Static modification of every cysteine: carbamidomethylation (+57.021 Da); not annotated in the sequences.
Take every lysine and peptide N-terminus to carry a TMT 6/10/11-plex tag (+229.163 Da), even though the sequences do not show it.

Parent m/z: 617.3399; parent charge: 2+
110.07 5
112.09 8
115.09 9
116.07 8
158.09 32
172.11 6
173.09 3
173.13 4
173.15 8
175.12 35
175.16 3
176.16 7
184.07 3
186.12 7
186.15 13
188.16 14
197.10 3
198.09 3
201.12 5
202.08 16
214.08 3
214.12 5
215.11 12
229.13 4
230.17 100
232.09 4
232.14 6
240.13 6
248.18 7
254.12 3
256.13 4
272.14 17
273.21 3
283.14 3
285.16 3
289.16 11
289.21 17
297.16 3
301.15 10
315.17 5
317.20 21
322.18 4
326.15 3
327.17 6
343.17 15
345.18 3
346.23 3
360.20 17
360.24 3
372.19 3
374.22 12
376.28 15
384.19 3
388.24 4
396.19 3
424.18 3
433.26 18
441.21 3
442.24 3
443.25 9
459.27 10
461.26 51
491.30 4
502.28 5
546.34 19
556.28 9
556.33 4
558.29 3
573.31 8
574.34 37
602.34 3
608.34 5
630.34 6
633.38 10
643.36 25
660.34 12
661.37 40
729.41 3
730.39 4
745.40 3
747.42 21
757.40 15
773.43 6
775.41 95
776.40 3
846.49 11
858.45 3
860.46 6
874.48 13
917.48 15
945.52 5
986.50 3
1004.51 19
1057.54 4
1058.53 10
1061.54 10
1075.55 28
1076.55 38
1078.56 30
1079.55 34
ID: SGSLSNVAGGR (prob. 99%)
Theoretical neutral mass: 1232.6676 Da; Error: -1.9 ppm; Matched intensity: 69%; Organism: Mus musculus
Fragment ions:
intact tag 230.17
b6 775.41
b3 461.26
b5 661.37
b4 574.34
y1 175.12
y1-NH3 158.09
b5-H2O 643.36
b1 317.20
a6 747.42
a4 546.34
a3 433.26
y3-NH3 272.14
y4 360.20
a1 289.21
internal SN 202.08
y4-NH3 343.17
y10 917.48
b6-H2O 757.40
b7 874.48
y7 660.34
y2-NH3 215.11
b2 374.22
y3 289.16
a7 846.49
y5 459.27
a5 633.38
internal SNV 301.15
y6-NH3 556.28
b3-H2O 443.25
y6 573.31
immonium R-NH3 112.09
internal NV-CO 186.12
y8 773.43
y9 860.46
y2 232.14
internal SL 201.12
internal NV 214.12
b8 945.52
p-H2O++ 608.34
internal LSN 315.17
b4-H2O 556.33
internal SL-CO 173.13
internal NVA 285.16
a2 346.23
internal SNVA 372.19
y5-NH3 442.24
internal GSLS 345.18
internal SNV-H2O 283.14
internal LSN-H2O 297.16
internal SN-H2O 184.07

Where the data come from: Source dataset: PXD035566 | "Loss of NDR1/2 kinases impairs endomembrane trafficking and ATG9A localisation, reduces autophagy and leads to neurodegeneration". Derived from Mus musculus. The sample: strain: C57BL/6J background; material: hippocampus; time: postnatal day 20; extract: total proteome (phospho-enrichment flow-through), high-pH reversed-phase fraction; tmt mix: 5 control and 5 Ndr1/2 double knockout hippocampi; fraction: high-pH fraction 4. The peptides result from digestion with trypsin. Fragmentation was carried out by HCD, with Orbitrap Eclipse as the instrument.